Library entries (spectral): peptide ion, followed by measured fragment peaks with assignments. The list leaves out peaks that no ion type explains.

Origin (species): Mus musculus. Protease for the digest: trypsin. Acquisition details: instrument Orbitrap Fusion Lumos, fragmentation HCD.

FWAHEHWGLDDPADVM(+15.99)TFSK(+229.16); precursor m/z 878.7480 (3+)
120.081|267 (Imm-F) / 141.102|82 (int PA-CO) / 159.091|193 (Imm-W) / 169.097|91 (int PA) / 230.170|596 (whole tag) / 267.109|106 (int HE)
284.124|501 (int DPA) / 306.160|171 (a(2)) / 324.146|94 (int HW) / 334.155|108 (b(2)) / 338.146|81 (int AHE) / 376.276|697 (y(1))
399.151|116 (int DDPA) / 463.308|999 (y(2)) / 475.205|75 (int AHEH) / 526.232|64 (b(8)(2+)) / 542.252|85 (b(4)) / 610.376|744 (y(3))
671.293|226 (b(5)) / 693.413|104 (y(4)-H2O) / 697.798|169 (b(11)(2+)) / 698.301|256 (b(11)(2+) isotope) / 711.424|773 (y(4)) / 780.358|228 (a(6))
794.461|574 (y(5)-CH4SO) / 808.352|301 (b(6)) / 839.356|109 (b(14)(2+)) / 839.860|130 (b(14)(2+) isotope) / 858.458|158 (y(5)) / 893.528|154 (y(6)-CH4SO)
966.438|109 (a(7)) / 994.430|209 (b(7)) / 1008.554|116 (y(7)-CH4SO) / 1009.557|122 (y(7)-CH4SO isotope) / 1051.451|136 (b(8)) / 1079.593|91 (y(8)-CH4SO)
1164.534|80 (b(9)) / 1176.646|78 (y(9)-CH4SO) / 1279.567|99 (b(10)) / 1280.569|110 (b(10) isotope) / 1394.591|307 (b(11)) / 1395.593|403 (b(11) isotope)
Certainty: 99%

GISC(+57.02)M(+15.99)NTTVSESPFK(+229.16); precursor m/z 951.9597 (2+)
133.043|26 (Imm-C(cam)) / 143.118|65 (a(2)) / 171.113|42 (b(2)) / 216.098|27 (int NT) / 230.170|172 (whole tag) / 248.070|88 (int SC(+57.02))
258.145|21 (b(3)) / 262.086|76 (int M(+15.99)N) / 308.073|54 (int C(+57.02)M(+15.99)) / 345.123|25 (int M(+15.99)NT-H2O) / 363.134|33 (int M(+15.99)NT) / 376.276|325 (y(1))
395.105|36 (int SC(+57.02)M(+15.99)) / 400.165|17 (b(4)-H2O) / 422.117|41 (int C(+57.02)M(+15.99)N) / 501.213|20 (b(5)-CH4SO) / 509.149|50 (int SC(+57.02)M(+15.99)N) / 523.164|22 (int C(+57.02)M(+15.99)NT)
523.345|97 (y(2)) / 620.397|945 (y(3)) / 689.419|21 (y(4)-H2O) / 707.429|664 (y(4)) / 818.461|69 (y(5)-H2O) / 836.472|209 (y(5))
905.493|72 (y(6)-H2O) / 923.503|999 (y(6)) / 1004.561|40 (y(7)-H2O) / 1022.572|362 (y(7)) / 1105.609|48 (y(8)-H2O) / 1123.620|349 (y(8))
1206.657|35 (y(9)-H2O) / 1224.667|147 (y(9)) / 1320.699|30 (y(10)-H2O) / 1321.683|34 (y(10)-NH3) / 1338.710|105 (y(10)) / 1421.748|33 (y(11)-CH4SO)
Certainty: 99%

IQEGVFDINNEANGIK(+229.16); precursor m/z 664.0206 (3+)
120.081|107 (Imm-F) / 225.123|62 (b(2)-NH3) / 230.170|222 (whole tag) / 242.150|161 (b(2)) / 286.139|66 (int EGV) / 315.130|46 (int QEG)
371.192|54 (b(3)) / 376.275|999 (y(1)) / 414.198|51 (int QEGV) / 489.360|145 (y(2)) / 527.282|44 (b(5)) / 546.381|339 (y(3))
643.398|106 (y(4)-NH3) / 660.424|339 (y(4)) / 714.436|80 (y(5)-NH3) / 731.461|219 (y(5)) / 789.378|57 (b(7)) / 842.493|38 (y(6)-H2O)
Certainty: 99%